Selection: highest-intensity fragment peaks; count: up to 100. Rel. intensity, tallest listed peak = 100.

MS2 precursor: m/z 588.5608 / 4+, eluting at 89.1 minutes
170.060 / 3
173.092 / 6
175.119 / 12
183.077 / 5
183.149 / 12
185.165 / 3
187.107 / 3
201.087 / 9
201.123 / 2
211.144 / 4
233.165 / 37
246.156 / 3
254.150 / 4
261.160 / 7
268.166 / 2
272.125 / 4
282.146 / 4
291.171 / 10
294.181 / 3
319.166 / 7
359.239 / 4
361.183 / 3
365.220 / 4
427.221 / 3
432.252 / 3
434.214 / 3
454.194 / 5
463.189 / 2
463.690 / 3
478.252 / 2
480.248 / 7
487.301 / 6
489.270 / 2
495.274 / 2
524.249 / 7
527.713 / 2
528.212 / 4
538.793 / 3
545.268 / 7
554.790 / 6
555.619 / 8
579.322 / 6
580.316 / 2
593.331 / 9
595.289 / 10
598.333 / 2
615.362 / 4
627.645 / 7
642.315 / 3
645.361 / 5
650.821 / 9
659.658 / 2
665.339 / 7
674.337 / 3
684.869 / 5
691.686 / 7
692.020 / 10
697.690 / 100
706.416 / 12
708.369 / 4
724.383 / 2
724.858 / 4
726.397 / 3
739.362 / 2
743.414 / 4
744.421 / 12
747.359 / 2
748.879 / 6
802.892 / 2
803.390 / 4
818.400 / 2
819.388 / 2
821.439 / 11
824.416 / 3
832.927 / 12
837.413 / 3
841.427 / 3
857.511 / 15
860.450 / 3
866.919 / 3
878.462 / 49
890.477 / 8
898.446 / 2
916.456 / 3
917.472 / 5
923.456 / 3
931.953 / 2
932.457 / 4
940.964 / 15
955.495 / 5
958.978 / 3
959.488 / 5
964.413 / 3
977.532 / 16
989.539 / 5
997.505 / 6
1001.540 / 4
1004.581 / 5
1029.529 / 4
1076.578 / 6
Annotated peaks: none made
Suggested sequence: unidentified
Measured neutral mass: 2350.214 Da

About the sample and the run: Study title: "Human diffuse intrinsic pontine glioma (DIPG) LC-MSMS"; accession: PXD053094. The analysed material came from Homo sapiens. Sample conditions: material: anti-Flag immunoprecipitate from whole-cell lysate; extract: Flag affinity pull-down, SDS-PAGE gel bands. Digest: trypsin. Recorded with HCD fragmentation (instrument: Q Exactive HF).